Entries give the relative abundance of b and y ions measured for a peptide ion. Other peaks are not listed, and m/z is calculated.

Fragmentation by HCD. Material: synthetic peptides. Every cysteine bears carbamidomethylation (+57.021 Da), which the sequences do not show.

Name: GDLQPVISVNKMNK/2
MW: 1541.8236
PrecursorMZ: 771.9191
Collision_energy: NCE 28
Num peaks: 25
147.113 4 y1
173.056 2 b2
261.156 4 y2
286.140 31 b3
392.196 3 y3
414.198 12 b4
467.263 2 y8^2
511.251 2 b5
520.291 3 y4
565.324 40 y10^2
610.320 5 b6
629.353 2 y11^2
634.334 6 y5
685.895 6 y12^2
723.404 4 b7
733.403 4 y6
810.436 1 b8
820.435 21 y7
909.504 1 b9
933.519 15 y8
1032.587 5 y9
1129.640 100 y10
1257.698 1 y11
1282.682 1 b12
1396.725 2 b13

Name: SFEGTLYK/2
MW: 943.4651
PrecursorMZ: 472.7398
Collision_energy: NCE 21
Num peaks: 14
147.113 3 y1
235.108 34 b2
310.176 5 y2
355.690 1 y6^2
364.150 5 b3
421.172 1 b4
423.260 1 y3
429.224 9 y7^2
524.308 1 y4
581.329 28 y5
635.304 1 b6
710.372 100 y6
798.367 1 b7
857.440 3 y7

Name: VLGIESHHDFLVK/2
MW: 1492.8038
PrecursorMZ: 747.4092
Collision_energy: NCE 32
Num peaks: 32
147.113 81 y1
213.160 63 b2
246.181 61 y2
270.181 100 b3
359.265 18 y3
383.265 6 b4
448.243 8 y7^2
491.759 13 y8^2
494.746 19 b9^2
506.334 33 y4
512.308 5 b5
556.280 20 y9^2
568.280 67 b10^2
612.822 17 y10^2
621.361 21 y5
624.822 43 b11^2
641.333 91 y11^2
674.356 8 b12^2
697.875 64 y12^2
736.399 7 b7
758.420 43 y6
873.458 11 b8
895.478 30 y7
982.510 48 y8
988.485 31 b9
1111.553 66 y9
1135.553 49 b10
1224.637 6 y10
1248.637 38 b11
1281.659 66 y11
1347.706 10 b12
1394.743 4 y12

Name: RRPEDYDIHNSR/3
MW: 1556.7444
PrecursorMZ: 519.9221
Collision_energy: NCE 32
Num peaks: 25
157.108 6 b2^2
175.119 12 y1
257.130 15 y4^2
262.151 4 y2
270.156 10 b4^2
313.672 14 y5^2
327.670 100 b5^2
371.186 1 y6^2
376.194 15 y3
452.717 7 y7^2
466.715 82 b7^2
513.253 22 y4
523.257 10 b8^2
591.786 8 b9^2
623.278 3 y10^2
626.337 39 y5
648.808 8 b10^2
654.332 3 b5
692.324 7 b11^2
701.329 9 y11^2
741.364 8 y6
904.427 33 y7
932.422 3 b7
1019.454 3 y8
1245.549 3 y10

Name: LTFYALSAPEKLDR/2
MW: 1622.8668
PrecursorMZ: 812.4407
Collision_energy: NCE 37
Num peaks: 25
175.119 62 y1
215.139 24 b2
290.146 7 y2
362.207 9 b3
403.230 8 y3
414.732 3 y7^2
458.248 3 y8^2
514.790 5 y9^2
525.271 3 b4
531.325 32 y4
550.309 7 y10^2
596.308 5 b5
631.841 3 y11^2
660.367 4 y5
705.375 2 y12^2
709.392 1 b6
755.899 1 y13^2
757.420 72 y6
828.457 37 y7
915.489 100 y8
1028.573 62 y9
1099.611 63 y10
1262.674 25 y11
1409.742 8 y12
1510.790 1 y13

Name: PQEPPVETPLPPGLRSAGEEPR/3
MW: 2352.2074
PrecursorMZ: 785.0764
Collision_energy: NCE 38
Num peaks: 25
175.119 14 y1
226.119 71 b2
272.172 100 y2
355.161 36 b3
401.214 8 y3
452.214 4 b4
536.281 1 y10^2
584.807 3 y11^2
587.278 2 y5
633.333 22 y12^2
648.335 2 b6
658.315 1 y6
689.875 3 y13^2
738.402 43 y14^2
745.348 4 y7
788.926 32 y15^2
848.457 1 b16^2
853.447 24 y16^2
902.981 11 y17^2
951.508 32 y18^2
1000.034 45 y19^2
1064.555 7 y20^2
1128.585 1 y21^2
1265.660 4 y12
1475.797 2 y14

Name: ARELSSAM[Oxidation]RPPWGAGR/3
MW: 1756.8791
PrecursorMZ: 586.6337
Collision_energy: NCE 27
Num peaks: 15
175.119 29 y1
228.146 15 b2
370.696 37 y7^2
509.759 98 b9^2
557.782 11 y10^2
558.285 20 b10^2
601.298 24 y11^2
644.814 37 y12^2
699.851 13 b12^2
701.356 35 y13^2
715.373 12 b7
740.384 100 y7
763.880 24 b14^2
765.878 36 y14^2
792.391 27 b15^2

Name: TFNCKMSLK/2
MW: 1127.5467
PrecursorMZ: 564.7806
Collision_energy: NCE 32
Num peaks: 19
147.113 32 y1
249.123 29 b2
260.197 9 y2
347.229 15 y3
363.166 5 b3
383.701 6 y6^2
435.186 2 b7^2
440.723 34 y7^2
478.269 17 y4
514.257 36 y8^2
523.197 5 b4
606.364 17 y5
651.292 1 b5
766.395 30 y6
782.332 5 b6
869.364 7 b7
880.438 100 y7
982.448 5 b8
1027.506 5 y8

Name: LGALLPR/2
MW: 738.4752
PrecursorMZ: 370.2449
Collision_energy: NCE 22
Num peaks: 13
171.113 31 b2
175.119 2 y1
242.150 21 b3
249.674 2 y4^2
272.172 16 y2
285.192 5 y5^2
313.703 1 y6^2
355.234 7 b4
385.256 34 y3
468.318 2 b5
498.340 33 y4
569.377 41 y5
626.398 100 y6

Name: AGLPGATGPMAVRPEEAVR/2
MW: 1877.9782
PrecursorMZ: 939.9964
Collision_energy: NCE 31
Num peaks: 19
175.119 64 y1
242.150 7 b3
274.187 4 y2
345.224 33 y3
396.224 100 b5
467.261 6 b6
474.267 26 y4
568.309 4 b7
627.835 5 y11^2
656.346 9 y12^2
700.362 23 y6
706.869 4 y13^2
742.388 3 y14^2
819.425 53 y16^2
875.967 6 y17^2
1179.630 8 b13
1405.726 11 b15
1534.768 11 b16
1704.874 8 b18

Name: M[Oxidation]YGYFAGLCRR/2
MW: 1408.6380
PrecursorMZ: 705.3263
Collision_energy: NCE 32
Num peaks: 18
175.119 100 y1
311.106 77 b2
331.182 7 y5^2
331.220 8 y2
366.700 11 y6^2
368.127 50 b3
440.235 22 y7^2
491.251 8 y3
521.766 19 y8^2
531.191 18 b4
550.277 47 y9^2
604.335 6 y4
631.809 76 y10^2
661.356 22 y5
732.393 27 y6
879.462 18 y7
1099.547 16 y9
1235.534 10 b10

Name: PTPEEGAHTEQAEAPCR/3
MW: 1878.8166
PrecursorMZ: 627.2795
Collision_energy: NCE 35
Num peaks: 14
175.119 49 y1
199.108 68 b2
432.202 37 y3
503.239 37 y4
599.767 20 y10^2
611.267 19 b6
632.282 31 y5
703.319 44 y6
728.318 24 y13^2
831.378 23 y7
841.365 100 y15^2
960.420 29 y8
1061.468 28 y9
1198.527 14 y10

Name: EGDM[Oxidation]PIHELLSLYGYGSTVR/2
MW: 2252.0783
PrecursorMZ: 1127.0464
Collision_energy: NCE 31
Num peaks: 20
175.119 39 y1
449.134 23 b4
519.289 26 y5
682.352 16 y6
739.373 44 y7
796.329 14 b7
797.915 62 y14^2
902.437 59 y8
902.983 77 y16^2
925.372 20 b8
976.501 62 y17^2
1015.521 38 y9
1062.525 17 y19^2
1102.553 87 y10
1151.540 15 b10
1215.637 73 y11
1328.721 90 y12
1457.763 91 y13
1594.822 100 y14
1804.959 21 y16

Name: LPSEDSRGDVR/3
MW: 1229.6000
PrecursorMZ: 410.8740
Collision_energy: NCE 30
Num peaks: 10
175.119 6 y1
211.144 5 b2
274.187 68 y2
345.188 42 y6^2
393.193 3 b7^2
402.702 3 y7^2
467.223 7 y8^2
510.739 69 y9^2
542.246 4 b5
559.265 100 y10^2